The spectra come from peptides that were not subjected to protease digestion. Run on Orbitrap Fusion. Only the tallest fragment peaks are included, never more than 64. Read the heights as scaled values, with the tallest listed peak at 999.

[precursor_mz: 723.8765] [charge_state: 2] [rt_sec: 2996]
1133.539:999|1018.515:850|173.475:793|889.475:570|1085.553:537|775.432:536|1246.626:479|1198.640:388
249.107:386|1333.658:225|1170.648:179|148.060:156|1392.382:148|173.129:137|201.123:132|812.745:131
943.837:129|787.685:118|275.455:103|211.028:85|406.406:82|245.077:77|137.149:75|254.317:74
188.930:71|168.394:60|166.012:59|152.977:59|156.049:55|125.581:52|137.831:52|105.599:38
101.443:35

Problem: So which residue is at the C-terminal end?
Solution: Glutamate (E)

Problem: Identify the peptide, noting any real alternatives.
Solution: ISLDENGTRVITE [secure, 99%]

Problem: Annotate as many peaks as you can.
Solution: 148.060 [y1], 173.129 [a2], 201.123 [b2], 245.077 [int. DE], 249.107 [y2], 775.432 [y7], 889.475 [y8], 1018.515 [y9], 1085.553 [b10], 1133.539 [y10], 1170.648 [a11], 1198.640 [b11], 1246.626 [y11], 1333.658 [y12]

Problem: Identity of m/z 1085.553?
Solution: Peak m/z 1085.553 -> b10: the first 10 residues (ISLDENGTRV), charge 1+.

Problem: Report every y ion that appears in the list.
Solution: y1, y2, y7, y8, y9, y10, y11 and y12.

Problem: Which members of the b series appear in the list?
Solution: b2, b10 and b11.

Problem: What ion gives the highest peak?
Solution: The ion y10 accounts for m/z 1133.539: the last 10 residues (DENGTRVITE), charge 1+.